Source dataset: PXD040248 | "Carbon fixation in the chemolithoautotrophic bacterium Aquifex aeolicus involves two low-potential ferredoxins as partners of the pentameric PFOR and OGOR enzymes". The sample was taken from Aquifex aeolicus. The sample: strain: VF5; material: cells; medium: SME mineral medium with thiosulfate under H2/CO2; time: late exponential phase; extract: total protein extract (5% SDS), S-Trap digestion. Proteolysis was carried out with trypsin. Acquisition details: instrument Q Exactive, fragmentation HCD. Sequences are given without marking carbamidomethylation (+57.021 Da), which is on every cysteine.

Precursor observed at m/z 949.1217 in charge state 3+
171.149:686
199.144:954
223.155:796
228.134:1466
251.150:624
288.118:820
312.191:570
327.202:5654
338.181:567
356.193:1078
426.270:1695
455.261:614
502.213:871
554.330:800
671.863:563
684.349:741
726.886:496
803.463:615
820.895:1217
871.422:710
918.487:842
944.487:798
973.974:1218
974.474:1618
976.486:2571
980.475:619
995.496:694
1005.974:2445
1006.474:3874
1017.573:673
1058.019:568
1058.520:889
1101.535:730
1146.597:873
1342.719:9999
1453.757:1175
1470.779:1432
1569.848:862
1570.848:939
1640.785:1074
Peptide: HIMGIQTLEPEDECLVGHMFYVAR (60%); none of these (40%)
Fragment ions: y(8) = 980.475; b(2) = 251.150; a(2) = 223.155
Probable co-eluting peptide: VVQVQPVEVDVESLVTR, 2+, precursor 948.52. Ions: b(2) = 199.144; b(3) = 327.202; b(4) = 426.270; b(5) = 554.330; y(7) = 803.463; y(8) = 918.487; y(10) = 1146.597; y(12) = 1342.719; y(13) = 1470.779; y(14) = 1569.848